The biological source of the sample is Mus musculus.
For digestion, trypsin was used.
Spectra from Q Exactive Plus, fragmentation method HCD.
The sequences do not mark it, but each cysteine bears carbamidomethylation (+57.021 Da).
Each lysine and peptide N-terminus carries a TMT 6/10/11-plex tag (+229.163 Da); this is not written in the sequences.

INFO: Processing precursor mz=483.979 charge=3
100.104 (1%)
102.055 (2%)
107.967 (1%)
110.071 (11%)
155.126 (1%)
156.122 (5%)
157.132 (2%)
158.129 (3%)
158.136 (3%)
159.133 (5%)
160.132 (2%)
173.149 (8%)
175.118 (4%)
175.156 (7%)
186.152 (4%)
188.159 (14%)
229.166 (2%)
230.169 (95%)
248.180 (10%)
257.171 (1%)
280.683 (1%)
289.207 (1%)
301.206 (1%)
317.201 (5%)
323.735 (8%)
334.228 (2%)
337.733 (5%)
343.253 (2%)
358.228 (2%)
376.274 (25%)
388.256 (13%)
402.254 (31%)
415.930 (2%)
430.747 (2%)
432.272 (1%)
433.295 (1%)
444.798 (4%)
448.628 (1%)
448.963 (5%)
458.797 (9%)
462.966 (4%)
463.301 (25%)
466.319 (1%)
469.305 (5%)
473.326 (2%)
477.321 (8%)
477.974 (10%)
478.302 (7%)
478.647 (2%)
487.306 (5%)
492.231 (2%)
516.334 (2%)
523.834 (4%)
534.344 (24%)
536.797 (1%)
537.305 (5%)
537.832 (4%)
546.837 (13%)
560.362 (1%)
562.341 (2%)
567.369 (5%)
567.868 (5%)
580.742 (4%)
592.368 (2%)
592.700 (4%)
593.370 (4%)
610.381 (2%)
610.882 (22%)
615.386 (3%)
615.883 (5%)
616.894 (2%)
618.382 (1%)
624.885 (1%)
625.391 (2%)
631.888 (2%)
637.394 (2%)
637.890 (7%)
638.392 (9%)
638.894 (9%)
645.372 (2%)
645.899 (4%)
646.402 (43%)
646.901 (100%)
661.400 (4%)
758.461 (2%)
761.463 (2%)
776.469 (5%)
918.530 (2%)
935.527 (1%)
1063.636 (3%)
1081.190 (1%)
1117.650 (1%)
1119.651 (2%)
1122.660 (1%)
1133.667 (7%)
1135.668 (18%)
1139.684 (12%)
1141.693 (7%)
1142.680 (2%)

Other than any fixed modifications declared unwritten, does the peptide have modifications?
Nope.

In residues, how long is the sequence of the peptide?
7 amino acid residues.

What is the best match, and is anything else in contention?
1) SKELGTK | 99%

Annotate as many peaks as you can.
230.169 whole tag, 402.254 b3^2, 376.274 y1, 534.344 y3, 477.974 parent-H2O^3, 458.797 b4^2, 477.321 y2, 478.302 parent-NH3^3, 317.201 b1, 487.306 b5^2, 337.733 b2^2, 776.469 y5, 567.868 y6^2 iso1, 567.369 y6^2, 537.832 b6^2, 516.334 y3-H2O, 758.461 y5-H2O, 102.055 imm(E), 289.207 a1

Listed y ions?
y1, y2, y3, y5 and y6.

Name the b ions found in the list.
b1, b2, b3, b4, b5 and b6.

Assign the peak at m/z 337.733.
m/z 337.733 corresponds to b2^2, i.e. the first 2 residues (SK), charge 2+.

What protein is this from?
3'-5' exoribonuclease 1 (Eri1, Q7TMF2), residues 212 to 218.